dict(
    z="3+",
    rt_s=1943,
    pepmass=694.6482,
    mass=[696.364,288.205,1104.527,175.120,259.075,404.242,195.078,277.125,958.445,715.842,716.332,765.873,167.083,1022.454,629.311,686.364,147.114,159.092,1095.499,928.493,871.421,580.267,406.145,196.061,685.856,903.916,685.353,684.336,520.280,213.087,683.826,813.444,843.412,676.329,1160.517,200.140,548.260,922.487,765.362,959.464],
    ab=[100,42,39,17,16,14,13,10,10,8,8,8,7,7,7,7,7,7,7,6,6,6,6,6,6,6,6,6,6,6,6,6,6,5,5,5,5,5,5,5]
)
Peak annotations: {"175.120": "y(1)", "259.075": "b(2)-H2O", "715.842": "y(12) 2+", "1022.454": "y(8)", "629.311": "y(5)-CH4SO", "159.092": "imm. W", "1095.499": "y(9)-CH4SO", "406.145": "b(3)-H2O", "213.087": "b(2)-CH4SO", "683.826": "y(12)-CH4SO 2+", "843.412": "y(7)-CH4SO", "765.362": "y(13) 2+"}
Top hit: EM[Oxidation]FEVTGLHDVDQGWM[Oxidation]R
Chance of being right: 90%
Close rivals: -
Modifications: oxidation on M2 and oxidation on M16
Calculated monoisotopic mass: 2080.8983 Da
Precursor error: +11.8 ppm
Explained intensity: 21%
Backbone bonds with an ion: 4 of 16
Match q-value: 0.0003
Protein: Chitinase domain-containing protein 1 (CHID1, Q9BWS9)
Protein positions: 119-135
Taxon: Homo sapiens
Measured neutral mass: 2080.923 Da

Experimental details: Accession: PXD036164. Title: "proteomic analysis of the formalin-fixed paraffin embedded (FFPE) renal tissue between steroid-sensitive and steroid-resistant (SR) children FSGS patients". The sample is from Homo sapiens. Recorded for this sample: material: kidney biopsy, formalin-fixed paraffin-embedded; clinical group: focal segmental glomerulosclerosis (children). Enzyme used for proteolysis: trypsin. Measured on Q Exactive HF (HCD).